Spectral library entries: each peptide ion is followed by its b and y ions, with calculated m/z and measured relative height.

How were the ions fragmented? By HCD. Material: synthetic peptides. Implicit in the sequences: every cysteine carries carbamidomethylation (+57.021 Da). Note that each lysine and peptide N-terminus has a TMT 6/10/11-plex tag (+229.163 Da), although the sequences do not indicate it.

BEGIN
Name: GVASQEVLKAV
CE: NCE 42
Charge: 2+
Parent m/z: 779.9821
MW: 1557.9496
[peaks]
#1 287.192 = 60.0 = b1
#2 386.260 = 71.0 = b2
#3 457.297 = 48.0 = b3
#4 544.329 = 28.0 = b4
#5 546.381 = 36.0 = y3
#6 659.465 = 32.0 = y4
#7 672.388 = 36.0 = b5
#8 685.924 = 25.0 = b9^2
#9 721.443 = 5.0 = b10^2
#10 758.534 = 15.0 = y5
#11 801.430 = 100.0 = b6
#12 887.576 = 9.0 = y6
#13 900.499 = 49.0 = b7
#14 1013.583 = 26.0 = b8
#15 1015.635 = 4.0 = y7
#16 1102.667 = 5.0 = y8
#17 1173.704 = 6.0 = y9
#18 1272.772 = 2.0 = y10
END

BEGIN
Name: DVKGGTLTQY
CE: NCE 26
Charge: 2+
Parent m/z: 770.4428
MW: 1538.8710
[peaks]
#1 310.140 = 5.0 = y2
#2 345.197 = 9.0 = b1
#3 411.187 = 4.0 = y3
#4 444.266 = 4.0 = b2
#5 458.287 = 3.0 = b5^2
#6 508.811 = 9.0 = b6^2
#7 565.353 = 28.0 = b7^2
#8 615.877 = 48.0 = b8^2
#9 679.906 = 100.0 = b9^2
#10 801.523 = 6.0 = b3
#11 915.566 = 3.0 = b5
#12 1016.614 = 6.0 = b6
#13 1096.620 = 7.0 = y8
#14 1129.698 = 16.0 = b7
#15 1195.688 = 15.0 = y9
#16 1230.746 = 14.0 = b8
END

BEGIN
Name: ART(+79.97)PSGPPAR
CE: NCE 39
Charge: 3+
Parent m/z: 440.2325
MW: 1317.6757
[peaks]
#1 175.119 = 64.0 = y1
#2 220.634 = 12.0 = y4^2
#3 229.158 = 60.0 = b2^2
#4 246.156 = 4.0 = y2
#5 301.207 = 11.0 = b1
#6 319.665 = 49.0 = b3^2
#7 341.188 = 5.0 = y7^2
#8 343.209 = 22.0 = y3
#9 440.262 = 51.0 = y4
#10 497.283 = 51.0 = y5
#11 584.315 = 28.0 = y6
#12 681.368 = 100.0 = y7
END